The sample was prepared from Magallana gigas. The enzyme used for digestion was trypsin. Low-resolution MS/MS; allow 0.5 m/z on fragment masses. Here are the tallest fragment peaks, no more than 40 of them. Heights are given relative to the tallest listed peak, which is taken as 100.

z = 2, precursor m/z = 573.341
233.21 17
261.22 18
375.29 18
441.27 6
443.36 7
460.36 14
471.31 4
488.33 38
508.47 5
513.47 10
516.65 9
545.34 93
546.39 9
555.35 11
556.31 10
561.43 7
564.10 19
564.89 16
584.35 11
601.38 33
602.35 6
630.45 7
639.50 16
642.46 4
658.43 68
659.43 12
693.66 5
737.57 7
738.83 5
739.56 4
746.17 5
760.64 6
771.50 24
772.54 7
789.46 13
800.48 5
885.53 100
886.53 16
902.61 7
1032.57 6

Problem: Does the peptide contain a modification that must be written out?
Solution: None to report.

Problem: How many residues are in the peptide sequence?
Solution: It contains 10 residues.

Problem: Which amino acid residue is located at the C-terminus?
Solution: Lysine, symbol K.

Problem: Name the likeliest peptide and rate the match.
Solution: IFNLIPVMAK
Posterior probability: 0.99

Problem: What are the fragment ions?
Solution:
233.21 → a2+
261.22 → b2+
375.29 → b3+
443.36 → y8++
460.36 → a4+
471.31 → b4-NH3+
488.33 → b4+
545.34 → y5+
546.39 → y5+ M+1
584.35 → b5-NH3+
601.38 → b5+
602.35 → b5+ M+1
658.43 → y6+
659.43 → y6+ M+1
771.50 → y7+
772.54 → y7+ M+1
885.53 → y8+
886.53 → y8+ M+1
1032.57 → y9+